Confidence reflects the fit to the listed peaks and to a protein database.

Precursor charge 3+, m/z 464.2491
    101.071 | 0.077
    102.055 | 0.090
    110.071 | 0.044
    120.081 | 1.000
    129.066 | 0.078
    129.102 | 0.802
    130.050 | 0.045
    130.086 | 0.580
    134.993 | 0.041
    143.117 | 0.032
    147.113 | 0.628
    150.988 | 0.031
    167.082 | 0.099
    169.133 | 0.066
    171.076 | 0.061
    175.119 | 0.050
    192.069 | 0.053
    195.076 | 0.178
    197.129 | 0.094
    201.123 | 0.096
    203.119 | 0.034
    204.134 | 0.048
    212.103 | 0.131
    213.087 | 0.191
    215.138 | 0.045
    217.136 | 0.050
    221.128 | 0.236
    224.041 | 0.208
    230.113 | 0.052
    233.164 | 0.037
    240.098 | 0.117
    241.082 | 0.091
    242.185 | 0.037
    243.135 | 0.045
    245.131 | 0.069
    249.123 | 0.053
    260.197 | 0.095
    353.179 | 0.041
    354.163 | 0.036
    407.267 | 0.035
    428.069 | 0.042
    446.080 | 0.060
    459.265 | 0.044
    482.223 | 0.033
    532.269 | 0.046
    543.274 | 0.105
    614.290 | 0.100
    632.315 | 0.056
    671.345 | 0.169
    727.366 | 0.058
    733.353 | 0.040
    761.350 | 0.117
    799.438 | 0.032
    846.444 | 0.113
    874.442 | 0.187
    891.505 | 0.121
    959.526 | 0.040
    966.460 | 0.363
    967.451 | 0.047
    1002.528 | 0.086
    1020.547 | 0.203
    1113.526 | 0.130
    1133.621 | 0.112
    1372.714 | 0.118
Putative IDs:
1. QEIEDRVNFLK: 0.99
PTMs: none; Calculated monoisotopic mass: 1389.7252 Da; Error: +0.2 ppm; Share of listed intensity explained: 60%; Bonds covered: 6 of 10; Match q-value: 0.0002; Protein: NH(3)-dependent NAD(+) synthetase (nadE, P08164); Organism: Bacillus subtilis; Precursor neutral mass: 1389.725 Da; Residues whose order the peaks leave open: Q1-E2, D5-N8
Peak assignments:
| m/z | ion |
|---|---|
| 101.071 | a1 |
| 102.055 | immonium E |
| 120.081 | immonium F |
| 129.102 | y1-H2O |
| 130.086 | y1-NH3 |
| 147.113 | y1 |
| 204.134 | y3++ |
| 215.138 | internal-EI-CO |
| 230.113 | a2 |
| 240.098 | b2-H2O |
| 241.082 | b2-NH3 |
| 242.185 | y2-H2O |
| 243.135 | internal-EI |
| 260.197 | y2 |
| 353.179 | b3-H2O |
| 354.163 | b3-NH3 |
| 407.267 | y3 |
| 482.223 | b4-H2O |
| 891.505 | y7 |
| 966.460 | b8-H2O |
| 967.451 | b8-NH3 |
| 1002.528 | y8-H2O |
| 1020.547 | y8 |
| 1113.526 | b9-H2O |
| 1133.621 | y9 |

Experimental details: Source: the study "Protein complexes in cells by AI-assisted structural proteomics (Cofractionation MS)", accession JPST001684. Sample species: Bacillus subtilis subsp. subtilis str. 168. Recorded for this sample: strain: 168. The peptides come from proteins digested with trypsin. The data come from Q Exactive.